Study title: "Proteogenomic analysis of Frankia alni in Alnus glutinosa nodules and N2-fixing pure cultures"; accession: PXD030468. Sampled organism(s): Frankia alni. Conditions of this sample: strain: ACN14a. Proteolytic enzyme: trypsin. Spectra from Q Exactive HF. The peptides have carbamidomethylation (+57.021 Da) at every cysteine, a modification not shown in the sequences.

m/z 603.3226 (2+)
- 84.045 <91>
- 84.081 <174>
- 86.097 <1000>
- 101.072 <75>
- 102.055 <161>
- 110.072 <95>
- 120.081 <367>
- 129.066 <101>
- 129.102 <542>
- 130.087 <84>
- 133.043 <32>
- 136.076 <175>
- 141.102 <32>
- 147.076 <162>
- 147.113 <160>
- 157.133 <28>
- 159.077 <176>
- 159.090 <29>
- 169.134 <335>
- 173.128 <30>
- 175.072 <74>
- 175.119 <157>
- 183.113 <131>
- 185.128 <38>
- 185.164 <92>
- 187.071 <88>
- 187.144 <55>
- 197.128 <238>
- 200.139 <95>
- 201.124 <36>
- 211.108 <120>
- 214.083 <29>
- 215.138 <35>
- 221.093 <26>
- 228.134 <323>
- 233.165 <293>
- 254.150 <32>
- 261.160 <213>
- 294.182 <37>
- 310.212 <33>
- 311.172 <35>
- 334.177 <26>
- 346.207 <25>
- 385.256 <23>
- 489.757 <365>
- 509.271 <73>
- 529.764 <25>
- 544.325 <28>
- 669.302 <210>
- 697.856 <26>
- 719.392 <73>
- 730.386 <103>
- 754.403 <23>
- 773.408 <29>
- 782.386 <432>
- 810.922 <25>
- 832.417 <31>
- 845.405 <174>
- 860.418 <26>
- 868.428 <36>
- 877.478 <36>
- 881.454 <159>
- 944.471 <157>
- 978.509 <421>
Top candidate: INPVLCGSAFK (confidence 99%)
Modified residues: only the fixed ones
Elemental formula: C54H88N14O15S
Calculated monoisotopic mass: 1204.6274 Da
Bonds covered: 7 of 10
From protein: Elongation factor G (fusA, Q0RRS4)
Species: Frankia alni
Precursor neutral mass: 1204.631 Da
Peak labels:
147.11	y1 +K
294.18	y2 +F
509.27	y5 +GSA
669.30	y6 +C
782.39	y7 +L
881.45	y8 +V
978.51	y9 +P
489.76	y9++
228.13	b2 +IN
129.10	y1-H2O
130.09	y1-NH3
211.11	b2-NH3
200.14	a2
159.08	int(SA)
169.13	int(PV-CO)
197.13	int(PV)
310.21	int(PVL)
311.17	int(NPV)
84.08	K-NH3 immonium
86.10	L/I immonium
120.08	F immonium
133.04	C(cam) immonium